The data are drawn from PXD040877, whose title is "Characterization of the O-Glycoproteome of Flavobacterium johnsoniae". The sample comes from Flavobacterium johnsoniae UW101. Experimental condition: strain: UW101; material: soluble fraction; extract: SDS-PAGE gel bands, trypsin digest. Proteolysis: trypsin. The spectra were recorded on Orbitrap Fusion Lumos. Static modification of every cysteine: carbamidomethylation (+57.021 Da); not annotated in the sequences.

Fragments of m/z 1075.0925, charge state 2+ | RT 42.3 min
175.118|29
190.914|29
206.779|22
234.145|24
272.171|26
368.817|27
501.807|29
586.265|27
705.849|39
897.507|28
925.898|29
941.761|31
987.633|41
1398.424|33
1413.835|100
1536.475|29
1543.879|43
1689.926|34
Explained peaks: 175.118 -> y(1), 272.171 -> y(2), 987.633 -> y(8), 1413.835 -> y(12)
Assignment: STSALFEPTLDYVIVKIPR
Certainty: 0.90
Formula: C100H161N23O29
Monoisotopic mass: 2148.1831 Da
Precursor error: -5.9 ppm
Intensity explained: 32%
Backbone bonds with an ion: 4 of 18
Measured neutral mass: 2148.170 Da